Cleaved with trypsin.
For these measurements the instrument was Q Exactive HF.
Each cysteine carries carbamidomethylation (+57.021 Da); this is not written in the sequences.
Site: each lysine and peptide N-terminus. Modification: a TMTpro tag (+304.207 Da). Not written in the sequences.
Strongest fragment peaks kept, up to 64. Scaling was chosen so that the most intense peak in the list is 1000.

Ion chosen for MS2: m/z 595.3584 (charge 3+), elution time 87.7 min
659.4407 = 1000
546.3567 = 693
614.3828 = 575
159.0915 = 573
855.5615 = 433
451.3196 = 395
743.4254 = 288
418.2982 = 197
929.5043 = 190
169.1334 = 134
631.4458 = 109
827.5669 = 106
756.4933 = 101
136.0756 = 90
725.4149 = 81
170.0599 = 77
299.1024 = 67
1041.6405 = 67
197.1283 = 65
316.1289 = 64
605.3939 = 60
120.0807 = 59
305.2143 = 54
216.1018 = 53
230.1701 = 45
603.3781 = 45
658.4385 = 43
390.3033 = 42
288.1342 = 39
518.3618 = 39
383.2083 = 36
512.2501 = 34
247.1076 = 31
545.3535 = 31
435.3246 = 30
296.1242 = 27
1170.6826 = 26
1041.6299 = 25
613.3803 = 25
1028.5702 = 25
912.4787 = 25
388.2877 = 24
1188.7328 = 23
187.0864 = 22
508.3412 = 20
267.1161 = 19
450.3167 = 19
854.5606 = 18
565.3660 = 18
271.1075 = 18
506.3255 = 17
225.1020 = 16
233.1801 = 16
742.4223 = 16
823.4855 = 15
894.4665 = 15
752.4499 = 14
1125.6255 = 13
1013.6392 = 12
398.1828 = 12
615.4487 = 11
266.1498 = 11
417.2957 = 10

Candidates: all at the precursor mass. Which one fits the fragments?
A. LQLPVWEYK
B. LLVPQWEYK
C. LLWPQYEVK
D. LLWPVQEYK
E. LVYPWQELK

A, sequence LQLPVWEYK.

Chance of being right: 0.99
Peak assignments: 136.0756: imm. Y, 159.0915: imm. W, 169.1334: internal PV-CO, 197.1283: internal PV, 288.1342: internal WE-CO, 305.2143: whole tag, 316.1289: internal WE, 383.2083: internal PVW, 390.3033: a1, 418.2982: b1, 451.3196: y1, 512.2501: internal PVWE, 518.3618: a2, 546.3567: b2, 614.3828: y2, 631.4458: a3, 659.4407: b3, 725.4149: y3-H2O, 743.4254: y3, 756.4933: b4, 827.5669: a5, 855.5615: b5, 912.4787: y4-NH3, 929.5043: y4, 1013.6392: a6, 1028.5702: y5, 1041.6405: b6, 1125.6255: y6, 1170.6826: b7